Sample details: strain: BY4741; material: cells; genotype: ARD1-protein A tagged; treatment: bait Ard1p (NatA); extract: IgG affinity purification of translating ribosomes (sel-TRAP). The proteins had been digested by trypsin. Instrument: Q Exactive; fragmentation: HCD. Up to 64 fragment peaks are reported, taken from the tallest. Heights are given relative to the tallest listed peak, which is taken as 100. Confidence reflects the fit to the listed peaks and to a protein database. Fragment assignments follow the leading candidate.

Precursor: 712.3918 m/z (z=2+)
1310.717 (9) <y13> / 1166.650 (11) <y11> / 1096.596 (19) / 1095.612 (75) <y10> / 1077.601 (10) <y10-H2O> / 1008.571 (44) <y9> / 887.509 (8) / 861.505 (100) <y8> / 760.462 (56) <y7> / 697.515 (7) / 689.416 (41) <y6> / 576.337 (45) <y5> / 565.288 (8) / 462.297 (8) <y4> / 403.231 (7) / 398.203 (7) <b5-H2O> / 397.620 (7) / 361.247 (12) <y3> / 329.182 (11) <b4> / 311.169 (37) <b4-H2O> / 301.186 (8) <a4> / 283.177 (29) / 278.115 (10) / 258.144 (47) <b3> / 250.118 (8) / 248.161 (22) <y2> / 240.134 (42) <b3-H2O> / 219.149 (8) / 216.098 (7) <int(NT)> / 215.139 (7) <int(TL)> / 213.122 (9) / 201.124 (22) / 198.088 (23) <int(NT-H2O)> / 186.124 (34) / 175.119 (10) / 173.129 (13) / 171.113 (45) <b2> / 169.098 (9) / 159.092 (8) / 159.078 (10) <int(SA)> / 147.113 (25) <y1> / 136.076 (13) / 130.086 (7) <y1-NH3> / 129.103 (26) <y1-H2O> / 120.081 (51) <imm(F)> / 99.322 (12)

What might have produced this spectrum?
LGSASFTAINTLTK 99%

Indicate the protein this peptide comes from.
Protein NSG1 (NSG1, P38837), residues 35 to 48.

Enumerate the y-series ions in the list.
y1, y2, y3, y4, y5, y6, y7, y8, y9, y10, y11 and y13.